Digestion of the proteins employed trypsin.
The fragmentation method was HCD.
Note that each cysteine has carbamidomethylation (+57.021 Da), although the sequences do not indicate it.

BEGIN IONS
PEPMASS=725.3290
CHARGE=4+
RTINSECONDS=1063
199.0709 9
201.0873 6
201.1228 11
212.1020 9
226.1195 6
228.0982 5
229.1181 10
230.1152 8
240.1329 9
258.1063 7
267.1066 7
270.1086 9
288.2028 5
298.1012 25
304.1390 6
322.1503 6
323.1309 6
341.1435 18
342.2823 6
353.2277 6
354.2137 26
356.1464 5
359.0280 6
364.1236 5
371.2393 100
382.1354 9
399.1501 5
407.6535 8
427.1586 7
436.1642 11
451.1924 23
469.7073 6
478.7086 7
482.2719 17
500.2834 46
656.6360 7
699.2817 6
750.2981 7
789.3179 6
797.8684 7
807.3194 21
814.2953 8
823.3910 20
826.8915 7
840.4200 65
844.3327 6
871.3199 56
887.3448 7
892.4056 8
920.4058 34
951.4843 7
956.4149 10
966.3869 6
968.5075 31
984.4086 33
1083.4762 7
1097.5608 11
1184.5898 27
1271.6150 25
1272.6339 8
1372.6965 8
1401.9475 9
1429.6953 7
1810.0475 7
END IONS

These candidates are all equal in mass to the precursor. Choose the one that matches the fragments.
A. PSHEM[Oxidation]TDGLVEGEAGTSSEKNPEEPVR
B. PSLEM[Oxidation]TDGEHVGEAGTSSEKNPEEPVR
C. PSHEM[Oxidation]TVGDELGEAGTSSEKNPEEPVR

PSHEM[Oxidation]TDGLVEGEAGTSSEKNPEEPVR, candidate A. Counting the matched b and y ions gives 17 for A, 9 for B and 12 for C.

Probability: 0.99
Fragment ions: 371.2393 -> y(3) +PVR, 500.2834 -> y(4) +E, 840.4200 -> y(7) +NPE, 968.5075 -> y(8) +K, 1097.5608 -> y(9) +E, 1184.5898 -> y(10) +S, 1271.6150 -> y(11) +S, 1429.6953 -> y(13) +GT, 322.1503 -> b(3) +PSH, 451.1924 -> b(4) +E, 699.2817 -> b(6) +M[Oxidation]T, 814.2953 -> b(7) +D, 407.6535 -> b(7)^2+, 871.3199 -> b(8) +G, 436.1642 -> b(8)^2+, 984.4086 -> b(9) +L, 1083.4762 -> b(10) +V, 353.2277 -> y(3)-H2O, 354.2137 -> y(3)-NH3, 482.2719 -> y(4)-H2O, 823.3910 -> y(7)-NH3, 951.4843 -> y(8)-NH3, 304.1390 -> b(3)-H2O, 427.1586 -> b(8)-H2O^2+, 920.4058 -> b(9)-CH4SO, 966.3869 -> b(9)-H2O, 956.4149 -> a(9), 201.0873 -> int(EA), 201.1228 -> int(VE-CO), 212.1020 -> int(NP), 229.1181 -> int(VE), 230.1152 -> int(AGT), 258.1063 -> int(GEA), 267.1066 -> int(HE), 341.1435 -> int(NPE), 356.1464 -> int(PEE)